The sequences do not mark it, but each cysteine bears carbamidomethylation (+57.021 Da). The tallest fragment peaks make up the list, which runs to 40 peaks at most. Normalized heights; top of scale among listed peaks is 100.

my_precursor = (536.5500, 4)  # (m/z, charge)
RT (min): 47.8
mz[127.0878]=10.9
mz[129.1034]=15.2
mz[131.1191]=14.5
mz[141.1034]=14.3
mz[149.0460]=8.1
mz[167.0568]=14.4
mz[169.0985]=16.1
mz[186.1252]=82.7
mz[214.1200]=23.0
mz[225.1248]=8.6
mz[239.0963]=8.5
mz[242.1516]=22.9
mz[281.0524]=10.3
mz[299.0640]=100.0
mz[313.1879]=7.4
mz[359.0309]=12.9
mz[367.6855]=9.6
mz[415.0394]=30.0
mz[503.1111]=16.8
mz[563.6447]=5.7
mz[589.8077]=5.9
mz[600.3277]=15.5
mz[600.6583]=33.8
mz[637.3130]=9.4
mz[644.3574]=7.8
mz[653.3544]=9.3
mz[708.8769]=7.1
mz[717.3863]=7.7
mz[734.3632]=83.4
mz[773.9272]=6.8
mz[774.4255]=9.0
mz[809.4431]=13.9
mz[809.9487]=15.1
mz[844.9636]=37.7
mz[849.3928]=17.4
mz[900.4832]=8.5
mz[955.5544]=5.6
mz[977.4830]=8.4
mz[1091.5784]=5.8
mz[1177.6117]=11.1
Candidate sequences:
- NVLQAAIQKSLKDPSNNFR, probability 0.99
Elemental formula: C93H155N29O29
Calculated monoisotopic mass: 2142.1546 Da
Precursor mass error: +7.6 ppm
Share of listed intensity explained: 53%
Bond coverage: 11 of 18
Organism: Homo sapiens
Neutral mass: 2142.171 Da
Order taken from the database: N1-V2, L3-Q4, S10-L11, S15-R19
Ion assignments:
mz[127.0878]=10.9 <none>
mz[129.1034]=15.2 <none>
mz[131.1191]=14.5 <none>
mz[141.1034]=14.3 <none>
mz[149.0460]=8.1 <none>
mz[167.0568]=14.4 <none>
mz[169.0985]=16.1 <none>
mz[186.1252]=82.7 <a2>
mz[214.1200]=23.0 <b2>
mz[225.1248]=8.6 <none>
mz[239.0963]=8.5 <none>
mz[242.1516]=22.9 <LQ internal>
mz[281.0524]=10.3 <none>
mz[299.0640]=100.0 <none>
mz[313.1879]=7.4 <LQA internal>
mz[359.0309]=12.9 <none>
mz[367.6855]=9.6 <y6++>
mz[415.0394]=30.0 <none>
mz[503.1111]=16.8 <none>
mz[563.6447]=5.7 <y15+++>
mz[589.8077]=5.9 <none>
mz[600.3277]=15.5 <none>
mz[600.6583]=33.8 <none>
mz[637.3130]=9.4 <y5>
mz[644.3574]=7.8 <none>
mz[653.3544]=9.3 <y11++>
mz[708.8769]=7.1 <y12-NH3++>
mz[717.3863]=7.7 <y12++>
mz[734.3632]=83.4 <y6>
mz[773.9272]=6.8 <y13++>
mz[774.4255]=9.0 <y13++ isotope>
mz[809.4431]=13.9 <y14++>
mz[809.9487]=15.1 <y14++ isotope>
mz[844.9636]=37.7 <y15++>
mz[849.3928]=17.4 <y7>
mz[900.4832]=8.5 <y16-NH3++>
mz[955.5544]=5.6 <none>
mz[977.4830]=8.4 <y8>
mz[1091.5784]=5.8 <none>
mz[1177.6117]=11.1 <y10>

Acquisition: Sample origin: Homo sapiens. Digestion protease: trypsin. Precursors were fragmented using HCD.